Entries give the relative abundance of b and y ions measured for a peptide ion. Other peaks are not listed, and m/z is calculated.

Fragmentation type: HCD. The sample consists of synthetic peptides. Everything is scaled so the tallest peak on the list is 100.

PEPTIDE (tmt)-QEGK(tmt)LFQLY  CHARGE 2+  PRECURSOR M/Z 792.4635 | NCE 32
182.081 3 y1
295.165 2 y2
358.229 11 b1
451.279 7 b4 2+
487.271 12 b2
507.821 16 b5 2+
544.293 1 b3
581.355 30 b6 2+
645.385 100 b7 2+
701.927 59 b8 2+
901.551 3 b4
1014.635 4 b5
1097.656 7 y7
1161.703 3 b6
1226.698 6 y8

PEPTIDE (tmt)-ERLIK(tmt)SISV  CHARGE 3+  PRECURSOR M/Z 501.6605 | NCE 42
118.086 42 y1
205.118 100 y2
258.161 69 b2 2+
314.703 10 b3 2+
359.213 24 b1
371.245 8 b4 2+
515.314 27 b2
549.874 23 b5 2+
572.884 32 y8 2+
593.390 27 b6 2+
628.398 11 b3
649.932 5 b7 2+
741.482 24 b4
762.492 15 y5
875.576 5 y6
988.660 6 y7

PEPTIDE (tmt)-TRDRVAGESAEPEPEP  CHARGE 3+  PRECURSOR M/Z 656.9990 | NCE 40
116.071 93 y1
245.113 6 y2
342.166 17 y3
557.812 20 b8 2+
601.328 7 b9 2+
602.346 12 b3
636.847 20 b10 2+
701.368 100 b11 2+
749.894 17 b12 2+
814.416 81 b13 2+
862.942 6 b14 2+
927.463 11 b15 2+

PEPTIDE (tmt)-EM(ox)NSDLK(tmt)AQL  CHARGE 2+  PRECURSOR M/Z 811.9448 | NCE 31
260.160 2 y2
359.213 44 b1
506.248 9 b2
620.291 5 b3
632.842 5 y9 2+
646.850 51 b7 2+
682.368 44 b8 2+
688.456 20 y4
707.323 5 b4
746.398 84 b9 2+
801.540 100 y5
822.350 50 b5
916.567 9 y6
935.434 7 b6
1003.599 8 y7
1117.641 13 y8
1264.677 7 y9

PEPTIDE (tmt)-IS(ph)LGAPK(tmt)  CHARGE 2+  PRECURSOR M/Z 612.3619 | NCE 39
343.254 35 b1
376.276 27 y1
473.328 100 y2
510.253 2 b2
544.366 13 y3
601.387 30 y4
680.358 3 b4
714.471 26 y5
751.395 4 b5

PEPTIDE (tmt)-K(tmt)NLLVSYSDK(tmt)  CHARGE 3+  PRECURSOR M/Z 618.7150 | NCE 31
294.218 3 b1 2+
351.239 9 b2 2+
371.203 3 y4 2+
376.276 38 y1
407.781 43 b3 2+
464.323 100 b4 2+
491.303 13 y2
513.857 85 b5 2+
557.373 50 b6 2+
578.335 38 y3
638.905 16 b7 2+
682.421 8 b8 2+
739.935 19 b9 2+
741.398 19 y4
828.430 54 y5
927.498 25 y6
1026.708 3 b5
1040.583 5 y7